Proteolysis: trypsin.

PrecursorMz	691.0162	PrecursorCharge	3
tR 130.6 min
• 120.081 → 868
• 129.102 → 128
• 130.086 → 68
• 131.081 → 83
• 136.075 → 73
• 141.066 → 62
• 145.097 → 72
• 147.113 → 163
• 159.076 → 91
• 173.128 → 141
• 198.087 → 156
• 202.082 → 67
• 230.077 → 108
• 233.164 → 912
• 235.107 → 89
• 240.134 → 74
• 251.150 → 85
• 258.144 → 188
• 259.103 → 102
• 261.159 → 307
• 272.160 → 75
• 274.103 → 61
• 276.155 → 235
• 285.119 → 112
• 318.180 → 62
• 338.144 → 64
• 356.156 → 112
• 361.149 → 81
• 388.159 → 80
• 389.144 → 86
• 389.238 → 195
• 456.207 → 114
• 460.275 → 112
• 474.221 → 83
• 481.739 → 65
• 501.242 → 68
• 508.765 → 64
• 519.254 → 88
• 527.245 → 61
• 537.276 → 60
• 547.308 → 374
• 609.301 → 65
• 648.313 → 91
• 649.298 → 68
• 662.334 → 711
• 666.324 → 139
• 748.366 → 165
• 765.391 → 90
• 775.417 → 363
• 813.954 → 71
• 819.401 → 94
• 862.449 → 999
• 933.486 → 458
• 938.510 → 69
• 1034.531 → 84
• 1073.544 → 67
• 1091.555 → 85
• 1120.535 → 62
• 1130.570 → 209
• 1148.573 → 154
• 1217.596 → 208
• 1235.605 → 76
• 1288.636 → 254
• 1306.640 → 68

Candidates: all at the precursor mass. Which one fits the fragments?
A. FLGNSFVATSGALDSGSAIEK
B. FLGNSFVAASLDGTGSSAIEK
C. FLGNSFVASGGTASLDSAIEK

C

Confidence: 0.99
Annotation: 147.113 y1+, 276.155 y2+, 389.238 y3+, 460.275 y4+, 547.308 y5+, 662.334 y6+, 775.417 y7+, 862.449 y8+, 933.486 y9+, 1034.531 y10+, 1091.555 y11+, 1148.573 y12+, 1235.605 y13+, 1306.640 y14+, 261.159 b2+, 318.180 b3+, 519.254 b5+, 666.324 b6+, 765.391 b7+, 129.102 y1-H2O+, 130.086 y1-NH3+, 258.144 y2-H2O+, 508.765 y10-H2O++, 1073.544 y11-H2O+, 537.276 y11-H2O++, 1130.570 y12-H2O+, 1217.596 y13-H2O+, 609.301 y13-H2O++, 1288.636 y14-H2O+, 501.242 b5-H2O+, 648.313 b6-H2O+, 649.298 b6-NH3+, 748.366 b7-NH3+, 819.401 b8-NH3+, 1120.535 b12-H2O+, 233.164 a2+, 131.081 int(AS-CO), 141.066 int(AS-H2O), 159.076 int(AS), 202.082 int(NS), 235.107 int(SF), 259.103 int(GNS), 272.160 int(ASL), 274.103 int(DSA), 120.081 Imm-F